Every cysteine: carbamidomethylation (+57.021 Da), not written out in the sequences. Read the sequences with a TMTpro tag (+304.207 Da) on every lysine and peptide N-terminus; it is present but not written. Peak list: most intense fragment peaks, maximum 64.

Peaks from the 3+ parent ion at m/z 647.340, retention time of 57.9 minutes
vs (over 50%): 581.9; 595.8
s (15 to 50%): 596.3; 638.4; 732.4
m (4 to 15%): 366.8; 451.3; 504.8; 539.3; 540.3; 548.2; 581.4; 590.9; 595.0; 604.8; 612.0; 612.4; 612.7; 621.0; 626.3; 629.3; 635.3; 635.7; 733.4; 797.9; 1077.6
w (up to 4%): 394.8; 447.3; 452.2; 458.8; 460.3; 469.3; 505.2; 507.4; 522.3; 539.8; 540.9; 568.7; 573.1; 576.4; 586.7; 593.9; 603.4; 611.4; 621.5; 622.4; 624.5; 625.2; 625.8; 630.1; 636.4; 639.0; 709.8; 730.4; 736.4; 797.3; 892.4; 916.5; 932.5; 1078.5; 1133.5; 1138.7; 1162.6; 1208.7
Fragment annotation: y3+ (451.3), y3+ isotope (452.2), b2+ (507.4), y4+ (522.3), b9-H2O++ (539.3), y11++ (581.4), b10-H2O++ (595.8), b10++ (604.8), y5+ (635.3), y6+ (732.4), y6+ isotope (733.4), y8+ (932.5), b10+ (1208.7)
Best match: TTGNTSAASIPLAM(ox)ER
Assignment confidence: fairly confident
Mods: oxidation on M14
Molecular formula: C74[13C]7H139N21[15N]2O29S
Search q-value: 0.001
Protein: Beta-ketoacyl-[acyl-carrier-protein] synthase III (fabH, A0A291Q7T2)
Location: 286-301
Taxon: Streptomyces formicae
Observed mass: 1938.998 Da

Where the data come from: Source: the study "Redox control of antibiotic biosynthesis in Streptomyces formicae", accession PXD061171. Organism of origin: Streptomyces formicae. Proteins were subjected to digestion with trypsin. Measured on Orbitrap Eclipse (CID). Fragment masses are of low resolution, good to about 0.5 m/z.